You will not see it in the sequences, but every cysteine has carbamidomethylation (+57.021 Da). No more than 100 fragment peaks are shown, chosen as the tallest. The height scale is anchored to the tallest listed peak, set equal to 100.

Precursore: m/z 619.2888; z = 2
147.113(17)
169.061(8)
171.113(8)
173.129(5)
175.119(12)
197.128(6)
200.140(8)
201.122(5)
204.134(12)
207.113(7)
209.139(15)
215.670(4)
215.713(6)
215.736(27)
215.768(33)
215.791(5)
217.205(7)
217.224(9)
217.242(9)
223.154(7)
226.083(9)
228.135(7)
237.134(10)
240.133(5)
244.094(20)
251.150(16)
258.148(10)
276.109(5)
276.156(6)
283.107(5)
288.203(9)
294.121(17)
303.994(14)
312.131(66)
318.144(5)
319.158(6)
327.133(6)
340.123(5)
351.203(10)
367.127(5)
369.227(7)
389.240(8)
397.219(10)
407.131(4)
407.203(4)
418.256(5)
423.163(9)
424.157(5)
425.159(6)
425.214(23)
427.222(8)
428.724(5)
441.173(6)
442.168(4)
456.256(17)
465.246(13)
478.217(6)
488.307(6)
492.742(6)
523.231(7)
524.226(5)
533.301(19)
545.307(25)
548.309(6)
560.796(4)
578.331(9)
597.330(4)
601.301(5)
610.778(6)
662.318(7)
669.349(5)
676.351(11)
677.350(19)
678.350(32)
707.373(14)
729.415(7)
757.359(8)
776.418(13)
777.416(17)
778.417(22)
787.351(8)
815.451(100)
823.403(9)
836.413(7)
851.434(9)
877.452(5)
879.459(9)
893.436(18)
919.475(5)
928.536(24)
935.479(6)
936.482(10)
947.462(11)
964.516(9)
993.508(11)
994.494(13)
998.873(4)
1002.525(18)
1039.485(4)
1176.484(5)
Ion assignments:
147.113  y1+
204.134  y2+
351.203  y3+
465.246  y4+
578.331  y5+
707.373  y6+
836.413  y7+
893.436  y8+
994.494  y9+
244.094  b2+
226.083  b2-H2O+
327.133  b3-H2O+
610.778  precursor-NH3++
Possible identities:
  ENTGEEINFGK - 0.90
Mods: none; Precursor error: +0.6 ppm; Intensity explained: 14%; Bonds covered: 9 of 10; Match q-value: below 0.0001; Organism: Bos taurus; Order taken from the database: E1-N2

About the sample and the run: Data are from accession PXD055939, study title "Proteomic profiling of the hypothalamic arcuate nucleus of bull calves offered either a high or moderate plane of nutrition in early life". The sample was sourced from Bos taurus. Proteolysis was carried out with trypsin. Fragmentation: HCD; instrument: Q Exactive HF.